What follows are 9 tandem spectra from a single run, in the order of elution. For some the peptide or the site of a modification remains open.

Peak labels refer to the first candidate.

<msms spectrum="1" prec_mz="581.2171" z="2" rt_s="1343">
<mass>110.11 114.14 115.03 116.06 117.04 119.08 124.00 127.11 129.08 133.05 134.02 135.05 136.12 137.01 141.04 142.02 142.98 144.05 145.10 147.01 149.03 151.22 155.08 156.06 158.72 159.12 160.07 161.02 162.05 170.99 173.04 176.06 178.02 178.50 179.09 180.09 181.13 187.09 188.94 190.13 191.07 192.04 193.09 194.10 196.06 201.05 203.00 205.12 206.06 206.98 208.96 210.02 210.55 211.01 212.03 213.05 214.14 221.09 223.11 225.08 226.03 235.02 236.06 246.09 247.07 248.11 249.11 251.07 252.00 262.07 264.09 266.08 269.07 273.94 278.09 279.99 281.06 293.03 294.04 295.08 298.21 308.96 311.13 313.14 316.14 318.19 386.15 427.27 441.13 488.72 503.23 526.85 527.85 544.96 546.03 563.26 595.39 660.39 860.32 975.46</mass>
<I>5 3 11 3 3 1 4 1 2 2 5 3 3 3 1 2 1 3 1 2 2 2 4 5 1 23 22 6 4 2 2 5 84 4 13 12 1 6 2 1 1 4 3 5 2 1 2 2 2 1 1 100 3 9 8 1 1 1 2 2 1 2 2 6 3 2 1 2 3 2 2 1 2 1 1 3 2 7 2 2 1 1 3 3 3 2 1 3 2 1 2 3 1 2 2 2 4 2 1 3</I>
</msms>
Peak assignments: no assignments
Top candidate: none found
Measured neutral mass: 1160.420 Da

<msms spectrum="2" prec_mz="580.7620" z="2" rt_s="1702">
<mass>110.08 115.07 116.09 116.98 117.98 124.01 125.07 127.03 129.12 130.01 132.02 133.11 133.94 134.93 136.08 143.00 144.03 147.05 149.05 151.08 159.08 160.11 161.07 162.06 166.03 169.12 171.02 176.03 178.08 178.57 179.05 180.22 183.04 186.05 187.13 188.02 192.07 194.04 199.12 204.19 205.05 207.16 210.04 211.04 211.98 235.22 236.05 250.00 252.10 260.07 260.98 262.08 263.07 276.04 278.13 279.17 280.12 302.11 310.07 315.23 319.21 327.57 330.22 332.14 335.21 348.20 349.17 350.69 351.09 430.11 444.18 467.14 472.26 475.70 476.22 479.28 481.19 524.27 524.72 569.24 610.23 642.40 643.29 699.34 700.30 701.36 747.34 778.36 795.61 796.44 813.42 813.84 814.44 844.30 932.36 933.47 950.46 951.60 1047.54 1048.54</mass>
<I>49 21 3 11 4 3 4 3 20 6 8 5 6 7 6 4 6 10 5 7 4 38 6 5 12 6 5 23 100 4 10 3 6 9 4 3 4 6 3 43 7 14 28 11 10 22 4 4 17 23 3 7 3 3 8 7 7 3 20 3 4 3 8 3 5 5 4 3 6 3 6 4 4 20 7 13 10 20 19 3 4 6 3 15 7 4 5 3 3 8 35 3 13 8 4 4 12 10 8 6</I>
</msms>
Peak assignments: 147.05: y1; 204.19: y2; 319.21: y3; 479.28: y4; 642.40: y5; 699.34: y6; 813.42: y7; 950.46: y8; 475.70: y8++; 1047.54: y9; 524.27: y9++; 348.20: b3; 129.12: y1-H2O; 330.22: b3-H2O; 110.08: imm H; 643.29: y5 13C; 700.30: y6 13C; 1048.54: y9 13C
Top candidate: IPHNGYC[Carbamidomethyl]DGK
Confidence in the match: 99%
Precursor mass error: +1.2 ppm | Measured neutral mass: 1159.509 Da

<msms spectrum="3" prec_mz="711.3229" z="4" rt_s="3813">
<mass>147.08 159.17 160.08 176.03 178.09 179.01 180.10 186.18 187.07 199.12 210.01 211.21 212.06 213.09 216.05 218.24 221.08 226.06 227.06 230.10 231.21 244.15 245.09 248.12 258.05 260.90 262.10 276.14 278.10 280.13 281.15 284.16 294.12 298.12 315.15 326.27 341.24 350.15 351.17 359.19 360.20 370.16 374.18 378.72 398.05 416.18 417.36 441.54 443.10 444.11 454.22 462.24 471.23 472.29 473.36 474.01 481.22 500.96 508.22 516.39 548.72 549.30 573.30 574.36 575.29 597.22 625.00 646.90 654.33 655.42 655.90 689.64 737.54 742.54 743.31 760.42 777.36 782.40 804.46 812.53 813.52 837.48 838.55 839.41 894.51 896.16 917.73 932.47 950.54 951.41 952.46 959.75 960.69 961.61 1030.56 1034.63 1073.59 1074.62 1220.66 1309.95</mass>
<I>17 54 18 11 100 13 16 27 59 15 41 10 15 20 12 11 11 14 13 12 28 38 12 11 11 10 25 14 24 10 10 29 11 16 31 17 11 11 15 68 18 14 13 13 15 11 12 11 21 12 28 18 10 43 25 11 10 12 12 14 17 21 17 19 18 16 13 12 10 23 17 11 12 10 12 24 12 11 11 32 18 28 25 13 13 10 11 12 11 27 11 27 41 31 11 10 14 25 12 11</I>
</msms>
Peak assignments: 147.08: y1; 262.10: y2; 359.19: y3; 472.29: y4; 812.53: y8; 804.46: y15++; 187.07: b2; 315.15: b3; 462.24: b4; 777.36: b7; 244.15: y2-H2O; 341.24: y3-H2O; 298.12: b3-NH3; 159.17: imm W; 360.20: y3 13C; 813.52: y8 13C
Top candidate: ADQFAN[Deamidated]EWGQSGKDPNHFGPADLPDK
Confidence in the match: 80%
Measured neutral mass: 2841.262 Da

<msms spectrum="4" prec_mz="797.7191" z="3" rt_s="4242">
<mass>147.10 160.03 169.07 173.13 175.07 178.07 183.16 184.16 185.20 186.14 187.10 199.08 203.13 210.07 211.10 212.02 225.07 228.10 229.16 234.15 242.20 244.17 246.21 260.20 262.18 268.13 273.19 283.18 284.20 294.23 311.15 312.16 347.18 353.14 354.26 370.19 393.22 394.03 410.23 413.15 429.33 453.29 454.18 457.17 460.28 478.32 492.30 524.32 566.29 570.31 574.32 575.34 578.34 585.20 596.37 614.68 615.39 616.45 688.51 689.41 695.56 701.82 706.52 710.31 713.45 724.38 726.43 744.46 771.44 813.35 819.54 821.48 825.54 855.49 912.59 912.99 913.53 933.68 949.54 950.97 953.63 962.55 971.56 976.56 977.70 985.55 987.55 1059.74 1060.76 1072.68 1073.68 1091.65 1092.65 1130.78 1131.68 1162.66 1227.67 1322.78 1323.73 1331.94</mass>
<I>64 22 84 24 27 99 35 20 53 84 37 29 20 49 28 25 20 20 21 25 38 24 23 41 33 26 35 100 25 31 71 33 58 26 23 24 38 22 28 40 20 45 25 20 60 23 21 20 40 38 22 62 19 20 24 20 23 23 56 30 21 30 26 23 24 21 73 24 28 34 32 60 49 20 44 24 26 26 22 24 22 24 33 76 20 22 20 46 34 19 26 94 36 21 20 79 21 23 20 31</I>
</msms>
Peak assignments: 147.10: y1; 260.20: y2; 347.18: y3; 460.28: y4; 575.34: y5; 688.51: y6; 825.54: y7; 912.59: y8; 1059.74: y9; 1130.78: y10; 186.14: b2; 283.18: b3; 574.32: b11++; 242.20: y2-H2O; 1227.67: y11-NH3; 689.41: y6 13C; 1060.76: y9 13C
Top candidate: GQPATM[Carbamidomethyl]GC[Carbamidomethyl]SISNAFSHIDISLK
Confidence in the match: 70%
Measured neutral mass: 2390.135 Da

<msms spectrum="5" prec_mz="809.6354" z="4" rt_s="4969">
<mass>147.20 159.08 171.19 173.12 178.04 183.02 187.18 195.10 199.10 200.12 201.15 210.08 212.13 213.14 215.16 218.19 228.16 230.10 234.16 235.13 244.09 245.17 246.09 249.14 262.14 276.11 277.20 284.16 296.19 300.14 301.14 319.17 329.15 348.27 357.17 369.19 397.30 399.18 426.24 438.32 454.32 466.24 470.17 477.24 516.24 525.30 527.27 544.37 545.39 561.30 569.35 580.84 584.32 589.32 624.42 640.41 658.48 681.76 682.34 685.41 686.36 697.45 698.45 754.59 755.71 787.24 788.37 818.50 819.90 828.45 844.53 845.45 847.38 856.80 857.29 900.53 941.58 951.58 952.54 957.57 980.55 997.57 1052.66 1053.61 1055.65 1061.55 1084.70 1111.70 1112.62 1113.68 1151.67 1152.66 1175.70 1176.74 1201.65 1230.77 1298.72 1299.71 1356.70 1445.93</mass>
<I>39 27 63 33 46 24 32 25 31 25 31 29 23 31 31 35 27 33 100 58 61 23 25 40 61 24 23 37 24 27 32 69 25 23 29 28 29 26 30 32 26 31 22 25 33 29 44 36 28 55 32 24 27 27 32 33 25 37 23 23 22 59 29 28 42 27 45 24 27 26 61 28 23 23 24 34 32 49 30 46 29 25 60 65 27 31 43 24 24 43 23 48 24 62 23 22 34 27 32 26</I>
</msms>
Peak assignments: no assignments
Top candidate: none found
Measured neutral mass: 3234.512 Da

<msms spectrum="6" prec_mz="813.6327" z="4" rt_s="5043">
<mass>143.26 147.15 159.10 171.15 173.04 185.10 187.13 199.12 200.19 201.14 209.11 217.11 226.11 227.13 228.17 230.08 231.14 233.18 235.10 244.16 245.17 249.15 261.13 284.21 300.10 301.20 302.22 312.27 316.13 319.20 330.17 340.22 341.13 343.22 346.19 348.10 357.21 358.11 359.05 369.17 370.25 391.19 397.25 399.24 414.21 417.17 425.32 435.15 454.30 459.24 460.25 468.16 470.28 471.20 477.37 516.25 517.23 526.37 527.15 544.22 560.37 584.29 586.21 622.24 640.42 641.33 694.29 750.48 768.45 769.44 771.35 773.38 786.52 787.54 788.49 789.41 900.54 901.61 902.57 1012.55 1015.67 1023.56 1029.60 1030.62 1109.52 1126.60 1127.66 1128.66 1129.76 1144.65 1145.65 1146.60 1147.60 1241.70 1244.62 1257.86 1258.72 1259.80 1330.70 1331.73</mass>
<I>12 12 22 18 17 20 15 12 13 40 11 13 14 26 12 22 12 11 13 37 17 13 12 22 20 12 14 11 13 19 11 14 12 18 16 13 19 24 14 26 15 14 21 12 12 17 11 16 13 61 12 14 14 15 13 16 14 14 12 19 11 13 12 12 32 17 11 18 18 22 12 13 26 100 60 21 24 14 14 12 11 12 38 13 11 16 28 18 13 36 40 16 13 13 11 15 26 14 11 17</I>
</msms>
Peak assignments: 147.15: y1; 244.16: y2; 343.22: y3; 187.13: b2; 694.29: b7; 1023.56: b10; 786.52: b16++; 226.11: y2-H2O; 454.30: y4-H2O; 159.10: a2; 230.08: a3
Top candidate: GEASDYATLDVTGGAYTTYASQRRDEEVPK selected as M+1
Confidence in the match: 85%
Lower-ranked matches: KDPEGLFLQDNIVAEFSVDENGHM[Oxidation]C[Carbamidomethyl]ATAK (prob. 10%)
Measured neutral mass: 3250.502 Da (M+1 peak)

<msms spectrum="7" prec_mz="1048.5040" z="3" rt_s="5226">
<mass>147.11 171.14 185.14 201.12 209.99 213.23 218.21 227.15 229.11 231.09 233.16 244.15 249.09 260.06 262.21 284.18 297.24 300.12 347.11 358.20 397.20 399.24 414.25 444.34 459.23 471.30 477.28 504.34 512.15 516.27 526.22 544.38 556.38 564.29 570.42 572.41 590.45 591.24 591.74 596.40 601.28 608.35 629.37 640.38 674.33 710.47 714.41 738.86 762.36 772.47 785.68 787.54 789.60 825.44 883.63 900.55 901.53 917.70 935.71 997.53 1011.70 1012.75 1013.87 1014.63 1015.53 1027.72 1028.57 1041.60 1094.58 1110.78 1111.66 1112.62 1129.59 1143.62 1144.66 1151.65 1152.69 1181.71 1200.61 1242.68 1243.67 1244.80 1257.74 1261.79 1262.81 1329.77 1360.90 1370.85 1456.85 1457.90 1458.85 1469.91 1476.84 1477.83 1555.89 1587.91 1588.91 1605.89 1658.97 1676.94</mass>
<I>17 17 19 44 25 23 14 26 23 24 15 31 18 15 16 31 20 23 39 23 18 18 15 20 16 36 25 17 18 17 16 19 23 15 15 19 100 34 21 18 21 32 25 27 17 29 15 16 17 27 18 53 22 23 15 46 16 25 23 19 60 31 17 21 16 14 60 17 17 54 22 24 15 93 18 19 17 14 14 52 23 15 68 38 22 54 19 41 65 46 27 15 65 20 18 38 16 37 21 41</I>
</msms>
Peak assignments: 147.11: y1; 590.45: y5; 935.71: y8; 1151.65: y10; 1555.89: y14; 710.47: b6; 1011.70: b8; 1110.78: b9; 1587.91: b13; 785.68: b13-H2O++; 1456.85: y13 or b12; 1012.75: b8 13C; 1111.66: b9 13C; 1152.69: y10 13C; 1588.91: b13 13C
Top candidate: VRLLNNWDVC[Carbamidomethyl]ADMVGTFTDTEDPAKFK selected as M+1
Confidence in the match: 98%
Measured neutral mass: 3142.490 Da (M+1 peak)

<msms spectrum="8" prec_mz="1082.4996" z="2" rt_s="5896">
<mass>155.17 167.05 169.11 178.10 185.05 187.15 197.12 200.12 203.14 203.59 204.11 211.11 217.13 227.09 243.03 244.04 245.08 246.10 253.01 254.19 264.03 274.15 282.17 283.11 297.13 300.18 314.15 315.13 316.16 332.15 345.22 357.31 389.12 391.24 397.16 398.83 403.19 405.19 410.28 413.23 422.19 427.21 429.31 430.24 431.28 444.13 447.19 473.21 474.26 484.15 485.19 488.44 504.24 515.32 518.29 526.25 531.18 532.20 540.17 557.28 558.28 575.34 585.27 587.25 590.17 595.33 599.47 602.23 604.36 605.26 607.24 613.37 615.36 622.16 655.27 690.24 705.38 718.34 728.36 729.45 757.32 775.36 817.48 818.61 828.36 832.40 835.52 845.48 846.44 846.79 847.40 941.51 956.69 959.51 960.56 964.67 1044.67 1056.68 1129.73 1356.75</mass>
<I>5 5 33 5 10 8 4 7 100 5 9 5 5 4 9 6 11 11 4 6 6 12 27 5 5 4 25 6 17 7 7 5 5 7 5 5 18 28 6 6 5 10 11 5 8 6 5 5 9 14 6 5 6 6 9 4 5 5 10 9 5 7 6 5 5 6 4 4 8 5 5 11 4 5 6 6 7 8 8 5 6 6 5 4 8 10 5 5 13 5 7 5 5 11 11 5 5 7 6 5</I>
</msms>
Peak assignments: 203.14: y2; 316.16: y3; 245.08: b2; 405.19: b3; 518.29: b4; 775.36: b7; 846.44: b8; 959.51: b9; 185.05: y2-H2O; 613.37: y6-H2O; 227.09: b2-H2O; 757.32: b7-H2O; 828.36: b8-H2O; 941.51: b9-H2O; 217.13: a2; 690.24: a6; 718.34: b6 or y7
Top candidate: DEC[Carbamidomethyl]LEAGALFQDPSFPALPS
Confidence in the match: 98%
Precursor mass error: +0.7 ppm | Measured neutral mass: 2162.985 Da

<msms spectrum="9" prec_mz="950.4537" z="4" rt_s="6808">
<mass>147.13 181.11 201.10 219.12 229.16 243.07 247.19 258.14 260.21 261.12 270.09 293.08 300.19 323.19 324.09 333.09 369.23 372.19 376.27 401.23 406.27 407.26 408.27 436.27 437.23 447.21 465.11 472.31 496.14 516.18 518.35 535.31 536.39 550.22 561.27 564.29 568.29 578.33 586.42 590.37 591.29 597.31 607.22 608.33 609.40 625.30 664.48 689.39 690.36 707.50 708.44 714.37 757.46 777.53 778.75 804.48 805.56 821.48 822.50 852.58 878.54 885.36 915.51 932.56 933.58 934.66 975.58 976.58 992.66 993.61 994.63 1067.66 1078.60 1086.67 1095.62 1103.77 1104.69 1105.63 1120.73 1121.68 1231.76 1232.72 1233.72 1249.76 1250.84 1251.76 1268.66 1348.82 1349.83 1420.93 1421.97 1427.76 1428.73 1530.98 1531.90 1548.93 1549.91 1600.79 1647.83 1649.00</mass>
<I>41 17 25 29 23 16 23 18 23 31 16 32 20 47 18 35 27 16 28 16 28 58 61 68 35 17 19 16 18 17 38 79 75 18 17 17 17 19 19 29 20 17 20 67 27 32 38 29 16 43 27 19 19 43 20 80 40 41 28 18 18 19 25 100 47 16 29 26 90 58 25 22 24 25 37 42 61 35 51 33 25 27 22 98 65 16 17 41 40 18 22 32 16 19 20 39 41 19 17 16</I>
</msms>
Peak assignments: no assignments
Top candidate: no peptide assigned
Measured neutral mass: 3797.786 Da

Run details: Protein cleavage by trypsin. MS/MS fragmentation: HCD. Fragment tolerance: 0.5 m/z.